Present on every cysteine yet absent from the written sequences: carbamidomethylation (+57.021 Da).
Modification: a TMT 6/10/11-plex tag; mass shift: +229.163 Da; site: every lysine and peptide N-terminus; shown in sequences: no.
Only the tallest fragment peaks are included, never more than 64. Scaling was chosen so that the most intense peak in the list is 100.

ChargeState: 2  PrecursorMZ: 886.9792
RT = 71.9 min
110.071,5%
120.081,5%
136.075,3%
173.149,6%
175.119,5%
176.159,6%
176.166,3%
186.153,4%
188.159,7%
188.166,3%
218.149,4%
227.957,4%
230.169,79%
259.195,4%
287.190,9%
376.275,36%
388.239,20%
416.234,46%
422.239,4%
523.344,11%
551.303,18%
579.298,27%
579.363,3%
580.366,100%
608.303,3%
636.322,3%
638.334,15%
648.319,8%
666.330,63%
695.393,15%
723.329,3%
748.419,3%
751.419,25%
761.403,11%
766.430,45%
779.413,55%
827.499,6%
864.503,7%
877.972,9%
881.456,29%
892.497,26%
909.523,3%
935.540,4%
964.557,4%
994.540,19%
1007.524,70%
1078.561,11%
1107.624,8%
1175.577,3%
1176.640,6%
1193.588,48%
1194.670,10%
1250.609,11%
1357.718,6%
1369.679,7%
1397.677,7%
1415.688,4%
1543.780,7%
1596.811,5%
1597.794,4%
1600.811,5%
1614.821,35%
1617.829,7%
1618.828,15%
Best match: GEYSLIDADGFK
ID confidence: 99%
Other possibilities: none found
Molecular formula: C75[13C]8H127N15[15N]2O25
Calculated mass: 1771.9398 Da
Precursor error: +2.3 ppm
Neutral mass: 1771.944 Da
Residues the ladder does not order: none
Ion assignments:
120.081: imm F
136.075: imm Y
230.169: tag ion
259.195: a1
287.190: b1
376.275: y1
388.239: a2
416.234: b2
523.344: y2
551.303: a3
579.298: b3
580.366: y3
638.334: a4
648.319: b4-18
666.330: b4
695.393: y4
748.419: y5-18
751.419: a5
761.403: b5-18
766.430: y5
779.413: b5
864.503: a6
877.972: parent-18(2+)
881.456: y6
892.497: b6
994.540: y7
1007.524: b7
1078.561: b8
1107.624: y8
1175.577: b9-18
1176.640: y9-18
1193.588: b9
1250.609: b10
1357.718: y10
1369.679: a11
1397.677: b11

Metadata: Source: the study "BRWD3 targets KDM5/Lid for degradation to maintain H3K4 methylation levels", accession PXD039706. The sample derives from Drosophila melanogaster. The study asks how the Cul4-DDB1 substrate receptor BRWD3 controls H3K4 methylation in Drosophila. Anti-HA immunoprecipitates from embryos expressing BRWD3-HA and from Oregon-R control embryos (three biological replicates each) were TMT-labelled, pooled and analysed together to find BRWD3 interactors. Recorded for this sample: material: embryos; time: 18-24 h after egg laying; extract: anti-HA immunoprecipitation; mixed conditions: BRWD3-HA IP and Oregon-R control IP, 3 replicates each. The peptides come from proteins digested with trypsin. For these measurements the instrument was Orbitrap Fusion and fragmentation was done by HCD.